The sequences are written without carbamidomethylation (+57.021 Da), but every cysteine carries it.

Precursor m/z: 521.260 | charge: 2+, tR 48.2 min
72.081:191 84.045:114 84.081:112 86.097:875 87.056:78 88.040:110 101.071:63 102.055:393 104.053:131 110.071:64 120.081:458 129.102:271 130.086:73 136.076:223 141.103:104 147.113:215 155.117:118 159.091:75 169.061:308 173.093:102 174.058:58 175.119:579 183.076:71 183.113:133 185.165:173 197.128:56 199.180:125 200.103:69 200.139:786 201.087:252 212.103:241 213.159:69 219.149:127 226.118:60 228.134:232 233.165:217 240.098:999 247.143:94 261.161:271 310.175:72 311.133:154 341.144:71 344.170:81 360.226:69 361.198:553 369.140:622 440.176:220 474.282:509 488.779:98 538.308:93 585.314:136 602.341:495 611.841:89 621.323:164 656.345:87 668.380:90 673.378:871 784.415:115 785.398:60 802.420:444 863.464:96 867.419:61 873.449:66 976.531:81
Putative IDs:
- AN(-17.03)AEAQLWR	75%
- anything else	25%
Observed mass: 1040.505 Da
Identified fragments: 175.119 is y1 +R, 361.198 is y2 +W, 474.282 is y3 +L, 602.341 is y4 +Q, 673.378 is y5 +A, 802.420 is y6 +E, 873.449 is y7 +A, 169.061 is b2 +AN(-17.03), 240.098 is b3 +A, 369.140 is b4 +E, 440.176 is b5 +A, 344.170 is y2-NH3, 585.314 is y4-NH3, 656.345 is y5-NH3, 784.415 is y6-H2O, 785.398 is y6-NH3, 212.103 is a3, 341.144 is a4, 173.093 is internal AE-CO, 183.076 is internal AE-H2O, 200.103 is internal AQ, 201.087 is internal AE, 84.045 is E-H2O immonium, 86.097 is L/I immonium, 101.071 is Q immonium, 102.055 is E immonium, 159.091 is W immonium

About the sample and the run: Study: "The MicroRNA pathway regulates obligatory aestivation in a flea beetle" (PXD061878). Species of origin: Psylliodes chrysocephalus. Experimental condition: material: whole body, adult females (pool of 4). The peptides come from proteins digested with trypsin. Run on Q Exactive, fragmented with HCD.